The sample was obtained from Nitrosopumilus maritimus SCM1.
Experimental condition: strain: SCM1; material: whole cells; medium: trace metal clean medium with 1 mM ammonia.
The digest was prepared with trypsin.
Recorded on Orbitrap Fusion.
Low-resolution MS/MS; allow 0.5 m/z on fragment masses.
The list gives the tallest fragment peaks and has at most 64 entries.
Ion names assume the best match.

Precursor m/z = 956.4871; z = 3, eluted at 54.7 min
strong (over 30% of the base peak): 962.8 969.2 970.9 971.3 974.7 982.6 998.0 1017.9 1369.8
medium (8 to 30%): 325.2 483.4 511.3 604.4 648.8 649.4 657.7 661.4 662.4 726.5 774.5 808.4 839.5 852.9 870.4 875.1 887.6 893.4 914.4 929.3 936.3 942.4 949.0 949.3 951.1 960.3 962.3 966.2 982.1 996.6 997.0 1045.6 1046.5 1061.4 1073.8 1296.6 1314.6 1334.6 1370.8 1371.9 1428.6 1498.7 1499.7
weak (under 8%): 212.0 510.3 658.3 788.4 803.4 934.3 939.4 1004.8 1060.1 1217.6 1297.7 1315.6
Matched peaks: y6 (604.4); y7 (661.4); y8 (774.5); y9 (887.6); y11 (1045.6); y14 (1369.8); b11 (1314.6); b11++ (657.7); b13 (1498.7); y19-H2O++ (949.3); b11-H2O (1296.6); b18-H2O++ (982.1); y7 M+1 (662.4); y11 M+1 (1046.5); b11-H2O M+1 (1297.7); b11 M+1 (1315.6); y14 M+1 (1370.8); b13 M+1 (1499.7)
Peptide call: LEEHVESEMETIAPNLSAILGTTVGAR (probable, 90%)
PTMs: none
Chemical formula: C122H203N33O44S
Error: +0.4 ppm
Explained intensity: 24%
Backbone bonds with an ion: 7 of 26
Source protein: Pre-mRNA processing ribonucleoprotein, binding domain protein (Nmar_1391, A9A3M5)
Measured neutral mass: 2866.439 Da
Order not shown by the fragments: L1-T11, I12-A13, P14-L16, S17-A18, T22-R27